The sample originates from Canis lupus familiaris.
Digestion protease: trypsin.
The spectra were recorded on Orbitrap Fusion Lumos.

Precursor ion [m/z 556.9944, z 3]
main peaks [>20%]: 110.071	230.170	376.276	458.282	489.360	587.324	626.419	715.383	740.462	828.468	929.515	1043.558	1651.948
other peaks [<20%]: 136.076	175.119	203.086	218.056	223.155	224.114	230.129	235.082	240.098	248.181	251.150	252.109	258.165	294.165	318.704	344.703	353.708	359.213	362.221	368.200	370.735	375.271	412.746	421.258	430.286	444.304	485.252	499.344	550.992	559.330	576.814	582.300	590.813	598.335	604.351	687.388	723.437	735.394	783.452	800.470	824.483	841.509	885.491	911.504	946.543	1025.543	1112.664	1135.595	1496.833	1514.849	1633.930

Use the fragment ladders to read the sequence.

With m/z 556.9944 and charge 3+, the precursor has a neutral mass of 1667.961 Da.

y ladder from the C-terminus, baseline water + proton = 19.018:
y1 376.276: +357.258 = K(+229.16)
y2 489.360: +113.084 = L/I
y3 626.419: +137.059 = H
y4 740.462: +114.043 = N
y5 841.509: +101.047 = T
Intact peptide (MH+) less the final y ion: 827.46 = a stretch of undetermined residues

Start at 1.007 (a proton) and follow the b series from the N-terminus:
b1 359.213: +358.206 = E with the terminal +229.16
b2 458.282: +99.069 = V
b3 587.324: +129.042 = E
b4 715.383: +128.059 = Q
b5 828.468: +113.085 = L/I
b6 929.515: +101.047 = T
b7 1043.558: +114.043 = N
Remainder from the last b ion to MH+ minus water: 607.40 = a stretch of undetermined residues

The match is [TMT6plex]-EVEQLTNHLK[TMT6plex] (calculated mass 1667.961 Da). The masses do not tell L from I, so that choice is not read from the ladders.

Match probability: 99%
Peaks accounted for: 376.276: y(1), 489.360: y(2), 715.383: b(4), 626.419: y(3), 587.324: b(3), 110.071: immonium H, 230.170: cleaved tag, 458.282: b(2), 828.468: b(5), 1043.558: b(7), 740.462: y(4), 929.515: b(6), 359.213: b(1), 687.388: a(4), 590.813: b(8)++, 841.509: y(5), 911.504: b(6)-H2O, 223.155: internal HL-CO, 559.330: a(3), 1025.543: b(7)-H2O, 824.483: y(5)-NH3, 252.109: internal NH, 370.735: y(4)++, 550.992: p-H2O+++, 800.470: a(5), 412.746: y(5)-NH3++, 251.150: internal HL, 421.258: y(5)++, 362.221: y(4)-NH3++, 582.300: b(8)-NH3++, 224.114: internal NH-CO, 723.437: y(4)-NH3, 430.286: a(2)